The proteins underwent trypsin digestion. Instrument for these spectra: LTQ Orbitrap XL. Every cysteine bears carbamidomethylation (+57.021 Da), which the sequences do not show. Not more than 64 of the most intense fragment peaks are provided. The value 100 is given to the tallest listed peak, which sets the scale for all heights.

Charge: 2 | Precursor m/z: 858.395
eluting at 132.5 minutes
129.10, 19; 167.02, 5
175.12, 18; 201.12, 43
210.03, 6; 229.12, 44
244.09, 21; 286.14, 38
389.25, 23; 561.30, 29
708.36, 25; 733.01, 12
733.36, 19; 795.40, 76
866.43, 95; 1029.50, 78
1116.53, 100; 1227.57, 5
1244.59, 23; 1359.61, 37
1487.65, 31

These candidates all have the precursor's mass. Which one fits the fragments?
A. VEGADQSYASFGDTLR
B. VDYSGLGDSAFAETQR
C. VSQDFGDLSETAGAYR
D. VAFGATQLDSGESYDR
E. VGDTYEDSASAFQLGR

Candidate A.

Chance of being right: 99%
What each peak is: y1 = 175.12 | a2 = 201.12 | b2 = 229.12 | internal-DQ = 244.09 | b3 = 286.14 | y3 = 389.25 | y5 = 561.30 | y6 = 708.36 | y7 = 795.40 | y8 = 866.43 | y9 = 1029.50 | y10 = 1116.53 | y11-NH3 = 1227.57 | y11 = 1244.59 | y12 = 1359.61 | y14 = 1487.65